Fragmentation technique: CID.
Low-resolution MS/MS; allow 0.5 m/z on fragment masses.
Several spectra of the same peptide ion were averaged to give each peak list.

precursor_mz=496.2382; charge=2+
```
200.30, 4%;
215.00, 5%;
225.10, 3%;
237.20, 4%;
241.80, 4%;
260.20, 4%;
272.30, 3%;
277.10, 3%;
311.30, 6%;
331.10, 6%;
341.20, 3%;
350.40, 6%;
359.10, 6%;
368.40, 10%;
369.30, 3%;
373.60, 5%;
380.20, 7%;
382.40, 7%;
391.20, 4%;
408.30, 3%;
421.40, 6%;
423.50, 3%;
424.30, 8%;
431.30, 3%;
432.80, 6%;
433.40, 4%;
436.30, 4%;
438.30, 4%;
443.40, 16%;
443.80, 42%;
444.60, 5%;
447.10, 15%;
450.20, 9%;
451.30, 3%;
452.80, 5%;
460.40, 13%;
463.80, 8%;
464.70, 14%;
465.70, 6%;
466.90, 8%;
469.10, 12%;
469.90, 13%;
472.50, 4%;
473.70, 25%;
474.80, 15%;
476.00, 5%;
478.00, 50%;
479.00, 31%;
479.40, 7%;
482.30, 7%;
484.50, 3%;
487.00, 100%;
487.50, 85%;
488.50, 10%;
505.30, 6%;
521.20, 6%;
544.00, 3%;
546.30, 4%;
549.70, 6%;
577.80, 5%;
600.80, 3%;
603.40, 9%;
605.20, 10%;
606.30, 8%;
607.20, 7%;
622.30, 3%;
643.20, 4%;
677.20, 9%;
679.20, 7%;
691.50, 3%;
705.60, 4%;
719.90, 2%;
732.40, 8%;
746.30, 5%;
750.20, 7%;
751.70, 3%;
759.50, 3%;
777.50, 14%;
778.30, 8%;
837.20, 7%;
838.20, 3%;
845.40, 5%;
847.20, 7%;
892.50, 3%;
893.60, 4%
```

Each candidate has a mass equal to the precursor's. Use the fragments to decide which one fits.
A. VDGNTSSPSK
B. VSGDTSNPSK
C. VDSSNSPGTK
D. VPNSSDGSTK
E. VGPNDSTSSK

Answer: A

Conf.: secure, 99%
Labelled peaks:
- 215.00: b2
- 272.30: b3
- 331.10: y3
- 368.40: b4-H2O
- 447.10: y9++
- 487.00: prec-H2O++
- 505.30: y5
- 759.50: y8-H2O
- 777.50: y8
- 845.40: b9
- 892.50: y9